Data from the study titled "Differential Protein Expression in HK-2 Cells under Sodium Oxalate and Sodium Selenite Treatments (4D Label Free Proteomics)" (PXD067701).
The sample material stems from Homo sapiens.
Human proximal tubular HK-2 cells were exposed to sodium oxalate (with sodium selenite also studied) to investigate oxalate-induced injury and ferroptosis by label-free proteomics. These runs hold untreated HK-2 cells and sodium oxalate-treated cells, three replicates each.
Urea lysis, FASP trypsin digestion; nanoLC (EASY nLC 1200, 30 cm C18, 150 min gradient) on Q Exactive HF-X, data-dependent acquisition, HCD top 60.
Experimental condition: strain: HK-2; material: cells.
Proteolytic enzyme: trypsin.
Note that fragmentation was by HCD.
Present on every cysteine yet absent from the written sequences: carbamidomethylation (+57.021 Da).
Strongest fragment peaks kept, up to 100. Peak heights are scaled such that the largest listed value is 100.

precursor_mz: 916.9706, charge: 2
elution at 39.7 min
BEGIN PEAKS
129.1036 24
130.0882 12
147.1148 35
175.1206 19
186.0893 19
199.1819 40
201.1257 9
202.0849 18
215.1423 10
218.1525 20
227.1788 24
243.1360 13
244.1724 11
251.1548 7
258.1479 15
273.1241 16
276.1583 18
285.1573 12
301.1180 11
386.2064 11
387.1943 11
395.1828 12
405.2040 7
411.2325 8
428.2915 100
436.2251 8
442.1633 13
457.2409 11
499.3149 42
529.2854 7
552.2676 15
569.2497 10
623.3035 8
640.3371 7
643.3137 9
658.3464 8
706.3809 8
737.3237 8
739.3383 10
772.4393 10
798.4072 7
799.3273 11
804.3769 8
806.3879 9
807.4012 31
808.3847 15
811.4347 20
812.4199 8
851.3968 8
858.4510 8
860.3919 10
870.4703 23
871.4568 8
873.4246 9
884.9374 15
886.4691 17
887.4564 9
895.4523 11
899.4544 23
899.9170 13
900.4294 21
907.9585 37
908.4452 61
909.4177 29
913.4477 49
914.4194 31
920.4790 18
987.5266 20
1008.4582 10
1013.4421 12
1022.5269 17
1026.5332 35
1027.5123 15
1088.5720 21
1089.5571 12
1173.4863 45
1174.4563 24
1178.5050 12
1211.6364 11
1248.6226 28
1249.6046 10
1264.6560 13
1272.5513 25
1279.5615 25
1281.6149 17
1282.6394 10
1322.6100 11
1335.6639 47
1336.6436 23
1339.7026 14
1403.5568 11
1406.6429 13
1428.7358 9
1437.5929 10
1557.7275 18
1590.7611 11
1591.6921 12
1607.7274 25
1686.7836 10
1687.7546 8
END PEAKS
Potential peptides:
1) SRGPATVEDLPSAFEEK, probability 99%
Modified residues: none
Elemental formula: C79H125N21O29
Calculated mass: 1831.8952 Da
Mass error: +17.1 ppm
Share of listed intensity explained: 25%
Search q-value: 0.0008
Organism: Homo sapiens
Neutral mass: 1831.927 Da
Residues the ladder does not order: R2-E8, P11-S12
Matched peaks: 147.1148: y(1), 276.1583: y(2), 405.2040: y(3), 552.2676: y(4), 623.3035: y(5), 807.4012: y(7), 920.4790: y(8), 873.4246: y(16)^2, 798.4072: b(8), 913.4477: b(9), 1026.5332: b(10), 1428.7358: b(14), 1557.7275: b(15), 1686.7836: b(16), 129.1036: y(1)-H2O, 130.0882: y(1)-NH3, 258.1479: y(2)-H2O, 387.1943: y(3)-H2O, 895.4523: b(9)-H2O, 907.9585: p-H2O^2, 908.4452: p-NH3^2